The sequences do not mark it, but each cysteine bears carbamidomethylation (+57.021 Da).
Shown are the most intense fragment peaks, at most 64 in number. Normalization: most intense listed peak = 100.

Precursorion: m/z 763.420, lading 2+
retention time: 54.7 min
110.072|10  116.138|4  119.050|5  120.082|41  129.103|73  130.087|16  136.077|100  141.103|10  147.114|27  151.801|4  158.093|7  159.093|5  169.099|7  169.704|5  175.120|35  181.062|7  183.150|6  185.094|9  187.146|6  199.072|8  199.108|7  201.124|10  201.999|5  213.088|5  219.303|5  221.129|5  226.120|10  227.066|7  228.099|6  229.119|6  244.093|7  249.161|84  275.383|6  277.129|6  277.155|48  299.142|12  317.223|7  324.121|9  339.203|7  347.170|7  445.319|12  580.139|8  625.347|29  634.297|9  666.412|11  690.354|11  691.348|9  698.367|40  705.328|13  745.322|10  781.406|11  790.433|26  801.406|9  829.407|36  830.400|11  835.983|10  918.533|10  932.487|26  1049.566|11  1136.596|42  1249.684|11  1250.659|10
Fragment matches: 147.114 [y1]; 317.223 [y3]; 445.319 [y4]; 790.433 [y7]; 918.533 [y8]; 1049.566 [y9]; 1136.596 [y10]; 1249.684 [y11]; 625.347 [y11++]; 277.155 [b2]; 690.354 [b12++]; 129.103 [y1-H2O]; 130.087 [y1-NH3]; 698.367 [y12-NH3++]; 249.161 [a2]; 201.124 [int. LS]; 136.077 [immonium Y]
Rank 1: LYLSMKDTEKGIK (0.99)
Formula: C68H116N16O21S | Monoisotopic mass: 1524.8222 Da | Share of listed intensity explained: 55% | Cleavages seen: 8 of 12 | Protein match: Pleckstrin (PLEK, P08567) | Residues: 129-141 | Protein's organism: Homo sapiens | Observed mass: 1524.825 Da

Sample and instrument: The sample is from Homo sapiens. MS2 fragmentation method: HCD.